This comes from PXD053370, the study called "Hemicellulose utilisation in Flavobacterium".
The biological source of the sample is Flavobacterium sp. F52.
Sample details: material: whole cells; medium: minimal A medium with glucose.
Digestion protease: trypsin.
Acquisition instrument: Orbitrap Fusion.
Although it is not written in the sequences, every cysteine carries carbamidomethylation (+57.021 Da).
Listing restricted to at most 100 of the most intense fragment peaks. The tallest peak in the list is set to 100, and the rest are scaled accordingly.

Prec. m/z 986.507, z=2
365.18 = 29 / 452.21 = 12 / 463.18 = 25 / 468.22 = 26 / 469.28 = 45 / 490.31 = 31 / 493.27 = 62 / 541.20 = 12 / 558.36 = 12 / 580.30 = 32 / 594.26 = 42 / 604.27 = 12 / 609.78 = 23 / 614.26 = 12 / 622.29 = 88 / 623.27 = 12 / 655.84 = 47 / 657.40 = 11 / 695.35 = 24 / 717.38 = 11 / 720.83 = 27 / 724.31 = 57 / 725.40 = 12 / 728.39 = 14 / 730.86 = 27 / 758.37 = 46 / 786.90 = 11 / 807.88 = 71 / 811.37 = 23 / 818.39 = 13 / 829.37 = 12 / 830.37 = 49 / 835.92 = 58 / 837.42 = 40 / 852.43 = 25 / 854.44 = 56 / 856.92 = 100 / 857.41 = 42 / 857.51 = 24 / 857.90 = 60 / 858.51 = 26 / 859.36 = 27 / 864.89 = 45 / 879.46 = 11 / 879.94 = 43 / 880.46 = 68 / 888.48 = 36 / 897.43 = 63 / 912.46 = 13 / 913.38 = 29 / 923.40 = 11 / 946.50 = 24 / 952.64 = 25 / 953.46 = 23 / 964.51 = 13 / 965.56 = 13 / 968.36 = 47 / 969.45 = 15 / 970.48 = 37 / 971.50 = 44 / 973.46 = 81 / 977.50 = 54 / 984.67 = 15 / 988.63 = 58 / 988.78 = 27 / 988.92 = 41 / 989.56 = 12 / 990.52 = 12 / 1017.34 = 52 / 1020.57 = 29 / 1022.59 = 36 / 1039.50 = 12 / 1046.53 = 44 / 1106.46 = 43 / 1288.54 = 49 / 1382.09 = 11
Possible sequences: {"ITSPIDMHGYPTTQAVIK": 0.90}
Calculated mass: 1971.0135 Da
Source protein: ADP-ribosylation/Crystallin J1 (NU08_1737, A0A444W0P6)
Observed mass: 1970.999 Da
Order taken from the database: I1-T2, P4-I5, D6-M7, H8-G9, P11-T13, Q14-V16, I17-K18
Peaks accounted for: b16^2 (856.92), y15^2 (835.92), precursor-H2O^2 (977.50), b7 (758.37), y9 (1020.57), y13^2 (730.86), y8 isotope (858.51), y8 (857.51), y5 (558.36), y16^2 (879.46)